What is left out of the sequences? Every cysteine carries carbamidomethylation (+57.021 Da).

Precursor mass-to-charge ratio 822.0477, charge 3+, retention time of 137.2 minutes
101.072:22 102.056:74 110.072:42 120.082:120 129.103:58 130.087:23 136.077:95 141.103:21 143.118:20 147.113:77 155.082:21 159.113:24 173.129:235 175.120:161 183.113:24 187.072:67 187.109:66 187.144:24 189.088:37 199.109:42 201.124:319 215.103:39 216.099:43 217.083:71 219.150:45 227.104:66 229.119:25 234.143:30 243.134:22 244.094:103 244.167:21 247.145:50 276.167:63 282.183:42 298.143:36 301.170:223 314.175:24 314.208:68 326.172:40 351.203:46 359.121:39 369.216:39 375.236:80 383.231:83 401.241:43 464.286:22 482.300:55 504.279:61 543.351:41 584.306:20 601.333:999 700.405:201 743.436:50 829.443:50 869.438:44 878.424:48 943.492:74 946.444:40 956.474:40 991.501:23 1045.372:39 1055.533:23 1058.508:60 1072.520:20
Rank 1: SLLSVSSGMEGDNEDNEVPEVTR
Certainty: confident, 99%
PTMs: none | Chemical formula: C99H162N28O43S | Calculated monoisotopic mass: 2463.1071 Da | Error: +5.7 ppm | Source protein: Phosphoinositide 3-kinase adapter protein 1 (PIK3AP1, Q6ZUJ8) | Neutral mass: 2463.121 Da
Fragment annotation:
- 175.12: y1 +R
- 276.17: y2 +T
- 375.24: y3 +V
- 504.28: y4 +E
- 601.33: y5 +P
- 301.17: y5++
- 700.41: y6 +V
- 829.44: y7 +E
- 943.49: y8 +N
- 1058.51: y9 +D
- 201.12: b2 +SL
- 314.21: b3 +L
- 401.24: b4 +S
- 584.31: y5-NH3
- 183.11: b2-H2O
- 383.23: b4-H2O
- 482.30: b5-H2O
- 173.13: a2
- 159.11: internal SV-CO
- 187.07: internal EG
- 187.11: internal SV
- 199.11: internal PE-CO
- 216.10: internal NE-CO
- 227.10: internal PE
- 229.12: internal EV
- 244.09: internal NE
- 326.17: internal EVP
- 359.12: internal DNE
- 102.06: immonium E

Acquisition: The sample analysed here came from Homo sapiens. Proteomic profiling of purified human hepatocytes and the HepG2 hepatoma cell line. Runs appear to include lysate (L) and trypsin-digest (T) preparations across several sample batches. Proteins were subjected to digestion with trypsin. Fragmentation = HCD.